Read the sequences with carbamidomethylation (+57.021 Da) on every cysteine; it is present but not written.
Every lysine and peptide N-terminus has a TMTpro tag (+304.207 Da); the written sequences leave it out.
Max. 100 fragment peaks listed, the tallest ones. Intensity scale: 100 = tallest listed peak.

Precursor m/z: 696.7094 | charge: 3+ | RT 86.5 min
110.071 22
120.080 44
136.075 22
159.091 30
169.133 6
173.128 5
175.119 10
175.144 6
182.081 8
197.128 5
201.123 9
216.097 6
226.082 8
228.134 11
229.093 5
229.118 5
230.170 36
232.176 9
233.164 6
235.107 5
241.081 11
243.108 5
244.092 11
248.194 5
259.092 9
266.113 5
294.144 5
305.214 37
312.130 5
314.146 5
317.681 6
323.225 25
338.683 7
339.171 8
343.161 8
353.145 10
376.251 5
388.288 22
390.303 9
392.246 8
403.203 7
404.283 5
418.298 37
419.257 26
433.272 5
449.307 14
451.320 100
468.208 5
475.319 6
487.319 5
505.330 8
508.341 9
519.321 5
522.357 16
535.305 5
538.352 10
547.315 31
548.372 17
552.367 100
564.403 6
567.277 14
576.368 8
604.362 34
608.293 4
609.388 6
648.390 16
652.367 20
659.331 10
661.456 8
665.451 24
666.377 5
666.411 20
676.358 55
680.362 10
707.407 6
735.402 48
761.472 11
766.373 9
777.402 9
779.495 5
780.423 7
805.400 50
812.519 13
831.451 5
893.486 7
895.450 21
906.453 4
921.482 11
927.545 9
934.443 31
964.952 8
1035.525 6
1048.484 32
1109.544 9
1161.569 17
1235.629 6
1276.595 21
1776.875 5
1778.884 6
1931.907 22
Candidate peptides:
#1 NQEEENLDFITK: 0.99
Modified residues: only the fixed ones; Calculated mass: 2087.1032 Da; Precursor error: +1.5 ppm; Share of listed intensity explained: 42%; Protein: Zinc-regulated GTPase metalloprotein activator 1 (Zng1, Q8VEH6); Position in protein: 28-39; Species: Mus musculus; Observed mass: 2087.106 Da
Fragment ions:
y2: 552.367
y1: 451.320
b3: 676.358
b4: 805.400
imm(F): 120.080
intact tag: 305.214
b6: 1048.484
b2: 547.315
b5: 934.443
b1: 419.257
y3: 665.451
b8: 1276.595
b7: 1161.569
y4: 812.519
b3-17: 659.331
a4: 777.402
y5: 927.545
NLD internal: 343.161
a2: 519.321
a5: 906.453

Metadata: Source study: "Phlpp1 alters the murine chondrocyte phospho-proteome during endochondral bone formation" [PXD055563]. Sample origin: Mus musculus. The sample: material: chondrocytes; extract: total protein (unenriched); fraction: 05. The proteins underwent trypsin digestion. Data were collected on Orbitrap Fusion Lumos.